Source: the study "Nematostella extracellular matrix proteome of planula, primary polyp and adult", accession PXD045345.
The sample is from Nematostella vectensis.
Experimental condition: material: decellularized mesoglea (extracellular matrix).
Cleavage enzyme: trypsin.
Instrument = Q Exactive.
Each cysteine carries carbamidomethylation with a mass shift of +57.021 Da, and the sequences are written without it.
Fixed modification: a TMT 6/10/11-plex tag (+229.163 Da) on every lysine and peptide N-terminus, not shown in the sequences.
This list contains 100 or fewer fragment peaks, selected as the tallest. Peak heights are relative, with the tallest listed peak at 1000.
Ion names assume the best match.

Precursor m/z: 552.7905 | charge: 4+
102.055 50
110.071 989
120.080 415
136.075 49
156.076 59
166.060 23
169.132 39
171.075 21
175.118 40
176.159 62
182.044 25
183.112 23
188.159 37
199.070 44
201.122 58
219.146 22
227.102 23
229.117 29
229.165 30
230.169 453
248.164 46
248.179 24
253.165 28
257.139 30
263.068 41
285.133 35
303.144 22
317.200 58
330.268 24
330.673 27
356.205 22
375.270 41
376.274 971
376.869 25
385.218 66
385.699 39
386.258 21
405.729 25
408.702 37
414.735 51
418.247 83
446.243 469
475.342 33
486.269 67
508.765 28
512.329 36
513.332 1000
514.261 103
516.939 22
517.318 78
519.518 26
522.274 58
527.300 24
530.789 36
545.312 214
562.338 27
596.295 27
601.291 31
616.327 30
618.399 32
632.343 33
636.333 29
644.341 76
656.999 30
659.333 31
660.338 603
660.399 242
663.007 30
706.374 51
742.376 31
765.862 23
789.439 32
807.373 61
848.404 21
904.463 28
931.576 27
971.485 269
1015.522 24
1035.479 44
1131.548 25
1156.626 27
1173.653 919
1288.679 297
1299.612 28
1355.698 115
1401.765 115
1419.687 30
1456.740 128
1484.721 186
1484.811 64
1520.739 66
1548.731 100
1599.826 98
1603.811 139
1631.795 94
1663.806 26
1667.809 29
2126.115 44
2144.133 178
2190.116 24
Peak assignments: 376.274 -> y1 +K; 513.332 -> y2 +H; 660.399 -> y3 +F; 789.439 -> y4 +E; 904.463 -> y5 +D; 530.789 -> y6^2 +R; 1173.653 -> y7 +I; 1288.679 -> y8 +D; 1401.765 -> y9 +L; 516.939 -> y10^3 +M[+15.9949]; 317.200 -> b1 +S; 446.243 -> b2 +E; 545.312 -> b3 +V; 660.338 -> b4 +D; 807.373 -> b5 +M[+15.9949]; 1035.479 -> b7 +LD; 1419.687 -> b10 +IRD; 1548.731 -> b11 +E; 848.404 -> b12^2 +F; 522.274 -> y6-NH3^2; 1156.626 -> y7-NH3; 636.333 -> y8-NH3^2; 1599.826 -> y11-CH4SO; 527.300 -> b3-H2O; 971.485 -> b7-CH4SO; 1355.698 -> b10-CH4SO; 765.862 -> b11-H2O^2; 1631.795 -> b12-CH4SO; 418.247 -> a2; 517.318 -> a3; 632.343 -> a4; 1520.739 -> a11; 201.122 -> EV-CO internal; 229.117 -> EV internal; 257.139 -> FH-CO internal; 263.068 -> DM[+15.9949] internal; 285.133 -> FH internal; 385.218 -> DIR internal; 514.261 -> IRDE internal; 102.055 -> imm(E); 110.071 -> imm(H); 120.080 -> imm(F); 230.169 -> whole tag
First choice: SEVDM[+15.9949]LDIRDEFHK - 99%
Modified residues: oxidation on M5 | Elemental formula: C90[13C]8H156N22[15N]2O31S | Calculated monoisotopic mass: 2207.1298 Da | Precursor mass error: +1.4 ppm | Matched intensity: 78% | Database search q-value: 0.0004 | Precursor neutral mass: 2207.133 Da | Order taken from the database: none